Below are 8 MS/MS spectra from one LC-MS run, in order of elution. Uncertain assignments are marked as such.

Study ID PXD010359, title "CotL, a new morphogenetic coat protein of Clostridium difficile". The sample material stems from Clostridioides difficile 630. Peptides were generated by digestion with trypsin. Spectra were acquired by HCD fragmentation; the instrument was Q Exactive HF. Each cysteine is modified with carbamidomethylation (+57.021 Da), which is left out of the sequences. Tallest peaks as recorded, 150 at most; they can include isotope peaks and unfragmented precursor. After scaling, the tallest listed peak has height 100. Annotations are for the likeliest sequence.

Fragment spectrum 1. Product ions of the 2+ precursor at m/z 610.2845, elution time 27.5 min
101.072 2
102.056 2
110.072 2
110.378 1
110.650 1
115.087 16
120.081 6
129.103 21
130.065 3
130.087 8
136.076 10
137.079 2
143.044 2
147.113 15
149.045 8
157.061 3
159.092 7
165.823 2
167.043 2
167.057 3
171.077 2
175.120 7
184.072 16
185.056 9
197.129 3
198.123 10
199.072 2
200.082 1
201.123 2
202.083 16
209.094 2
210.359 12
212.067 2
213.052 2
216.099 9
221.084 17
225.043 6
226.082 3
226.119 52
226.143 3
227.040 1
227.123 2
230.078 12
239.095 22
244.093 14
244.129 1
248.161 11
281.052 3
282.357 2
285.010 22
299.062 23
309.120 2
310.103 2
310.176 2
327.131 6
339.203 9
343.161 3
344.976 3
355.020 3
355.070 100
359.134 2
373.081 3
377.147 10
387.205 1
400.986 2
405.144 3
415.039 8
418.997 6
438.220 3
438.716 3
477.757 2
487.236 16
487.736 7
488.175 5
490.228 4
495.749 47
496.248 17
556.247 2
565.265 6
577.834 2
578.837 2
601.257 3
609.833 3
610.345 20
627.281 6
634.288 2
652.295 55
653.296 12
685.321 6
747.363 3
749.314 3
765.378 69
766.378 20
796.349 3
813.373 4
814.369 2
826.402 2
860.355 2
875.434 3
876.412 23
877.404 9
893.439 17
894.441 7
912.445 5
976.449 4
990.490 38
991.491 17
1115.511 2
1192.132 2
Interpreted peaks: 147.113: y_1 +K, 248.161: y_2 +T, 565.265: y_5 +N[Ammonia-loss]GY, 652.295: y_6 +S, 765.378: y_7 +I, 893.439: y_8 +Q, 990.490: y_9 +P, 495.749: y_9++, 230.078: b_2 +ND, 327.131: b_3 +P, 129.103: y_1-H2O, 130.087: y_1-NH3, 634.288: y_6-H2O, 747.363: y_7-H2O, 875.434: y_8-H2O, 876.412: y_8-NH3, 438.220: y_8-H2O++, 487.236: y_9-NH3++, 212.067: b_2-H2O, 213.052: b_2-NH3, 309.120: b_3-H2O, 310.103: b_3-NH3, 202.083: a_2, 157.061: SN[Ammonia-loss]-CO internal, 185.056: SN[Ammonia-loss] internal, 198.123: PQ-CO internal, 201.123: IS internal, 226.119: PQ internal, 339.203: PQI internal, 405.144: SN[Ammonia-loss]GY internal, 101.072: imm Q, 136.076: imm Y, 137.079: imm Y isotope, 227.123: PQ internal isotope, 487.736: y_9-NH3++ isotope, 496.248: y_9++ isotope, 653.296: y_6 isotope, 766.378: y_7 isotope, 894.441: y_8 isotope, 991.491: y_9 isotope
Candidates:
1. NDPQISN[Ammonia-loss]GYTK (favoured, 70%)

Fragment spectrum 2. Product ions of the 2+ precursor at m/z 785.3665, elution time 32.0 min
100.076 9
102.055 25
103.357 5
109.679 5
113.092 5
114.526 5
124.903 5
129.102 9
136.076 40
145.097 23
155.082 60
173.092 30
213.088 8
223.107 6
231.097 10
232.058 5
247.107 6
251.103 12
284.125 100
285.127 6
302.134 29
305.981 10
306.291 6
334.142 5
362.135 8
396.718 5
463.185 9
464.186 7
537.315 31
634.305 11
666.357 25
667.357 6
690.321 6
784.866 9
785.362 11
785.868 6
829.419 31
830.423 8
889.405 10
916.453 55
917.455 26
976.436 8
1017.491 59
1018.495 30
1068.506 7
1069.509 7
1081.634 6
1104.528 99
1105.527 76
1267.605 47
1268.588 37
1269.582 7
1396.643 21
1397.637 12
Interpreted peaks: 537.315: y_4, 666.357: y_5 +E, 829.419: y_6 +Y, 916.453: y_7 +S, 1017.491: y_8 +T, 1104.528: y_9 +S, 1267.605: y_10 +Y, 634.305: y_10++, 1396.643: y_11 +E, 173.092: b_2 +AT, 302.134: b_3 +E, 129.102: y_1-H2O, 690.321: y_11-NH3++, 155.082: b_2-H2O, 284.125: b_3-H2O, 145.097: a_2, 784.866: precursor++, 213.088: TE-H2O internal, 223.107: YS-CO internal, 231.097: TE internal, 251.103: YS internal, 102.055: imm E, 136.076: imm Y, 285.127: b_3-H2O isotope, 667.357: y_5 isotope, 785.362: precursor++ isotope, 785.868: precursor++ 2nd isotope, 830.423: y_6 isotope, 917.455: y_7 isotope, 1018.495: y_8 isotope, 1105.527: y_9 isotope, 1397.637: y_11 isotope
Candidates:
1. ATEYSTSYESFRK isolated at M+1 (secure, 99%)

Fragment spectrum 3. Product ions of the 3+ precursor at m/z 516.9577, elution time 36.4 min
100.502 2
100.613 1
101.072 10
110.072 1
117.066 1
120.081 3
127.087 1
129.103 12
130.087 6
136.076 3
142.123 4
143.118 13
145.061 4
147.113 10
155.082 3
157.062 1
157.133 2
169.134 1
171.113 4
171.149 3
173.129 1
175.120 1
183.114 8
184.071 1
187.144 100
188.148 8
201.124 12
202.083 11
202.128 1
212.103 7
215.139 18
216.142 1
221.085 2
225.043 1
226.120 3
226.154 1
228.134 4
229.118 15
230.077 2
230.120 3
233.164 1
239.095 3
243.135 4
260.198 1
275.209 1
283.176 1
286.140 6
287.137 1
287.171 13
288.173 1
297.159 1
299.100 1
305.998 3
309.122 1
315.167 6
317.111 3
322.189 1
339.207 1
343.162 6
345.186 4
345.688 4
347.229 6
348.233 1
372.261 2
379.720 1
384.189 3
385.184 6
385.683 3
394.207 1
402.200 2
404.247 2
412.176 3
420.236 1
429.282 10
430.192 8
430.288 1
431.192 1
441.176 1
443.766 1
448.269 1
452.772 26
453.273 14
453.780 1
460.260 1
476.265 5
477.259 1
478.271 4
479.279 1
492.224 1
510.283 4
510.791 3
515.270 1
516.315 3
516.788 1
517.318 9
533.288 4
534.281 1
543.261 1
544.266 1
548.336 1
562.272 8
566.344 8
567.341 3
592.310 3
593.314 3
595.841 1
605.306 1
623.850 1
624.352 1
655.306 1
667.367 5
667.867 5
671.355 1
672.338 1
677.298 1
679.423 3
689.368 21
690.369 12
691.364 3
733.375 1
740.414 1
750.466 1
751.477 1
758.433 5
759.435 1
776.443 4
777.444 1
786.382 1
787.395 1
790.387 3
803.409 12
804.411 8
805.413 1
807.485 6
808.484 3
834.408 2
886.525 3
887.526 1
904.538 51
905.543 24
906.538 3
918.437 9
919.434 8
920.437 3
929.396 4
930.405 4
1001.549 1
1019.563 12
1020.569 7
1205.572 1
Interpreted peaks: 147.113: y_1 +K, 275.209: y_2 +K, 372.261: y_3 +P, 429.282: y_4 +G, 566.344: y_5 +H, 679.423: y_6 +L, 750.466: y_7 +A, 807.485: y_8 +G, 404.247: y_8++, 904.538: y_9 +P, 452.772: y_9++, 1019.563: y_10 +D, 510.283: y_10++, 623.850: y_13++ +GGI, 667.367: y_14++ +S, 215.139: b_2 +TL, 129.103: y_1-H2O, 130.087: y_1-NH3, 1001.549: y_10-H2O, 187.144: a_2, 117.066: SG-CO internal, 127.087: PG-CO internal, 143.118: GI-CO internal, 145.061: SG internal, 155.082: PG internal, 171.113: GI internal, 173.129: LS-CO internal, 183.114: LS-H2O internal, 184.071: SGG-H2O internal, 201.124: LS internal, 202.083: SGG internal, 226.120: PGA internal, 226.154: PK internal, 228.134: GGI internal, 229.118: ID internal, 283.176: GPK internal, 286.140: GID internal, 315.167: LSGG internal, 322.189: ALH internal, 343.162: GGID internal, 420.236: HGPK internal, 476.265: PGALH internal, 533.288: PGALHG internal, 110.072: imm H, 188.148: a_2 isotope, 202.128: LS internal isotope, 216.142: b_2 isotope, 230.120: ID internal isotope, 430.288: y_4 isotope, 453.273: y_9++ isotope, 624.352: y_13++ isotope, 667.867: y_14++ isotope, 808.484: y_8 isotope, 905.543: y_9 isotope, 1020.569: y_10 isotope
Candidates:
1. TLSGGIDPGALHGPKK isolated at M+1 (secure, 99%)

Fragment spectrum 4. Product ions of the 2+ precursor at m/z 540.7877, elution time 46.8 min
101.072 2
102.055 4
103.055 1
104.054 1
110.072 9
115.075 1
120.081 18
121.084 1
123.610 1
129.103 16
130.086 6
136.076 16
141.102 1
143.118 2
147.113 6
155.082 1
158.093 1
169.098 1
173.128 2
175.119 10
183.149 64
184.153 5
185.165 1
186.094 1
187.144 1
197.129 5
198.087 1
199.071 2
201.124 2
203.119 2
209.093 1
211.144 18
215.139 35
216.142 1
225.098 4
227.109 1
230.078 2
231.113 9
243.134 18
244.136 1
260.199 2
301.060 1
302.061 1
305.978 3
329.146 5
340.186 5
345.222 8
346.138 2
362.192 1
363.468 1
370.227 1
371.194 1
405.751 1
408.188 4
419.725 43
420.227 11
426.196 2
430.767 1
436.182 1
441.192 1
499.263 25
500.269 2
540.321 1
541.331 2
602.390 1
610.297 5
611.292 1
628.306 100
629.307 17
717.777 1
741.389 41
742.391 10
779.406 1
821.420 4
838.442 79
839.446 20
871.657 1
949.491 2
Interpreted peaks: 175.119: y_1 +R, 345.222: y_3 +GI, 499.263: y_5 +GD[Dehydrated], 628.306: y_6 +E, 741.389: y_7 +I, 371.194: y_7++, 838.442: y_8 +P, 419.725: y_8++, 243.134: b_2 +IE, 340.186: b_3 +P, 158.093: y_1-NH3, 610.297: y_6-H2O, 362.192: y_7-H2O++, 821.420: y_8-NH3, 215.139: a_2, 183.149: PI-CO internal, 211.144: PI internal, 102.055: imm E, 184.153: PI-CO internal isotope, 216.142: a_2 isotope, 244.136: b_2 isotope, 420.227: y_8++ isotope, 500.269: y_5 isotope, 629.307: y_6 isotope, 742.391: y_7 isotope, 839.446: y_8 isotope
Candidates:
1. IEPIEGD[Dehydrated]GIR (probable, 85%)

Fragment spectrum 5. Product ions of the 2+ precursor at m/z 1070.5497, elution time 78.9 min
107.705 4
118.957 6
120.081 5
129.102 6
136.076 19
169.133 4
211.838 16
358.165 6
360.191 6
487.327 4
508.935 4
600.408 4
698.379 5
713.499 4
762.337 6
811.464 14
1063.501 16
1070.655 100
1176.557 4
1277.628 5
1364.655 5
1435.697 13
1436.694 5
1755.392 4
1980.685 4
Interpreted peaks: 762.337: y_6, 1063.501: y_9 +TTV, 1277.628: y_11 +TI, 1364.655: y_12 +S, 1435.697: y_13 +A, 360.191: b_3-H2O, 136.076: imm Y, 1436.694: y_13 isotope
Candidates:
1. ITYINVASTITTVNEDTQR isolated at M+1 (probable, 90%)

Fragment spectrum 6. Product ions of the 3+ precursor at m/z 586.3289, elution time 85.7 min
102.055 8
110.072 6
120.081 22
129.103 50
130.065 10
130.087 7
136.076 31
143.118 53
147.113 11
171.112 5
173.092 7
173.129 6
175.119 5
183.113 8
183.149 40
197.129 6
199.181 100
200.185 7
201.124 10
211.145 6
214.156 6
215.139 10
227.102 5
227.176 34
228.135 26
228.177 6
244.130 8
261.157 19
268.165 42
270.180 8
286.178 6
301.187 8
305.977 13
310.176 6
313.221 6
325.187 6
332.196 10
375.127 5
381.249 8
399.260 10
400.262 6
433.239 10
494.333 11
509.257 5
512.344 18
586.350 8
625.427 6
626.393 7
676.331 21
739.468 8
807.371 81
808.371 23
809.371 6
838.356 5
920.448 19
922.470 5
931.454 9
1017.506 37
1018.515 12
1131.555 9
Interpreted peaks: 147.113: y_1 +K, 261.157: y_2 +N, 332.196: y_3 +A, 433.239: y_4 +T, 676.331: y_6 +NE, 807.371: y_7 +M, 920.448: y_8 +I, 1017.506: y_9 +P, 509.257: y_9++, 1131.555: y_10 +N, 227.176: b_2 +II, 399.260: b_4 +AT, 512.344: b_5 +L, 625.427: b_6 +I, 739.468: b_7 +N, 129.103: y_1-H2O, 130.087: y_1-NH3, 244.130: y_2-NH3, 381.249: b_4-H2O, 494.333: b_5-H2O, 199.181: a_2, 173.092: AT internal, 183.149: PI-CO internal, 197.129: TL-H2O internal, 211.145: PI internal, 215.139: TL internal, 228.135: IN internal, 268.165: IAT-H2O internal, 286.178: IAT internal, 325.187: INP internal, 102.055: imm E, 200.185: a_2 isotope, 228.177: b_2 isotope, 808.371: y_7 isotope, 809.371: y_7 2nd isotope, 1018.515: y_9 isotope
Candidates:
1. IIATLINPIMNETANK isolated at M+1 (secure, 99%)

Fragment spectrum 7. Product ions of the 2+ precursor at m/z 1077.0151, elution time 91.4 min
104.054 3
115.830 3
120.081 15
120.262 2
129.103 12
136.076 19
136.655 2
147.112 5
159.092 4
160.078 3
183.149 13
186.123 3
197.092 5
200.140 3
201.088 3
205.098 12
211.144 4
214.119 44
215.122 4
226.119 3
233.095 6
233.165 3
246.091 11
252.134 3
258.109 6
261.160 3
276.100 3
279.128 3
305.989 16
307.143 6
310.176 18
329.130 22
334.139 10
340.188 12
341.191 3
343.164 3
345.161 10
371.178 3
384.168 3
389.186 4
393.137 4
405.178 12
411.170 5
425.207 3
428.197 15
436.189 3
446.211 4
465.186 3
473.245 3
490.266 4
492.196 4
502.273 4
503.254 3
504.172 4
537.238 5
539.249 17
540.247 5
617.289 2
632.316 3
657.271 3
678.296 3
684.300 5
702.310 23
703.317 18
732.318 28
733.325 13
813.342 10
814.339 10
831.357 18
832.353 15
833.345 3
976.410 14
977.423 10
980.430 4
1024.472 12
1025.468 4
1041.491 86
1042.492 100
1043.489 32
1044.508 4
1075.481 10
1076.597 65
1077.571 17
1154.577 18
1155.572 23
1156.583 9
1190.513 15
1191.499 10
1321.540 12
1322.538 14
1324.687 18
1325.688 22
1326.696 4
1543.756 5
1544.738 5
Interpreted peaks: 147.112: y_1 +K, 310.176: y_2 +Y, 425.207: y_3 +D, 539.249: y_4 +N, 702.310: y_5 +Y, 831.357: y_6 +E, 1041.491: y_8 +PI, 1154.577: y_9 +I, 1324.687: y_11 +GL, 214.119: b_2 +VN, 345.161: b_3 +M, 446.211: b_4 +T, 129.103: y_1-H2O, 684.300: y_5-H2O, 813.342: y_6-H2O, 814.339: y_6-NH3, 1024.472: y_8-NH3, 197.092: b_2-NH3, 428.197: b_4-H2O, 678.296: b_6-H2O, 980.430: b_9-NH3, 186.123: a_2, 183.149: IP-CO internal, 211.144: IP internal, 233.095: MT internal, 246.091: NM internal, 340.188: PIE internal, 389.186: SMGL internal, 503.254: PIEY internal, 104.054: imm M, 136.076: imm Y, 215.122: b_2 isotope, 341.191: PIE internal isotope, 540.247: y_4 isotope, 703.317: y_5 isotope, 832.353: y_6 isotope, 1025.468: y_8-NH3 isotope, 1042.492: y_8 isotope, 1043.489: y_8 2nd isotope, 1155.572: y_9 isotope, 1156.583: y_9 2nd isotope, 1325.688: y_11 isotope, 1326.696: y_11 2nd isotope
Candidates:
1. VNMTYSMGLIPIEYNDYK isolated at M+2 (secure, 99%)

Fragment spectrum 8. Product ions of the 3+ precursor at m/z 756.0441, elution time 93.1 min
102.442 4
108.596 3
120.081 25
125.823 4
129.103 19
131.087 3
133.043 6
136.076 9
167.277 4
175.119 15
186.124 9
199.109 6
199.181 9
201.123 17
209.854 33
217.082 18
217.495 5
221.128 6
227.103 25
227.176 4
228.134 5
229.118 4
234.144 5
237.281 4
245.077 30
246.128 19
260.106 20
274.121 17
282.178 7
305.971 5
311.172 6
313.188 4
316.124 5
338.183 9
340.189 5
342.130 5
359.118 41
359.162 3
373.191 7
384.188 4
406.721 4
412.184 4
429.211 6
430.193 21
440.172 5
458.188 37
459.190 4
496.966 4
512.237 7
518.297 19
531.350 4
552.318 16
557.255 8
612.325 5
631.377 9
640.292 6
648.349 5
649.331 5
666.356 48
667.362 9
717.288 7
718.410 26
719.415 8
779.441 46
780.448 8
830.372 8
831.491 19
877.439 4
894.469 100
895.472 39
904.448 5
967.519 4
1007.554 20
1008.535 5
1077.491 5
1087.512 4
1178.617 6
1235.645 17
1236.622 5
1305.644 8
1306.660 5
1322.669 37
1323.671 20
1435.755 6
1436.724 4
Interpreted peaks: 175.119: y_1 +R, 338.183: y_2 +Y, 552.318: y_4 +TL, 666.356: y_5 +N, 779.441: y_6 +I, 894.469: y_7 +D, 1007.554: y_8 +I, 1178.617: y_10 +GN, 1235.645: y_11 +G, 1322.669: y_12 +S, 1435.755: y_13 +I, 245.077: b_2 +DE, 359.118: b_3 +N, 458.188: b_4 +V, 557.255: b_5 +V, 717.288: b_6 +C, 830.372: b_7 +I, 1087.512: b_10 +ISG, 648.349: y_5-H2O, 649.331: y_5-NH3, 877.439: y_7-NH3, 1305.644: y_12-NH3, 217.082: a_2, 430.193: a_4, 199.181: II-CO internal, 201.123: IS internal, 227.176: II internal, 228.134: NI internal, 229.118: ID internal, 246.128: CI-CO internal, 260.106: VC internal, 274.121: CI internal, 313.188: NVV internal, 316.124: SGGN internal, 373.191: VCI internal, 133.043: imm C(cam), 136.076: imm Y, 459.190: b_4 isotope, 667.362: y_5 isotope, 780.448: y_6 isotope, 895.472: y_7 isotope, 1323.671: y_12 isotope
Candidates:
1. DENVVCIISGGNIDINTLYR isolated at M+1 (secure, 99%)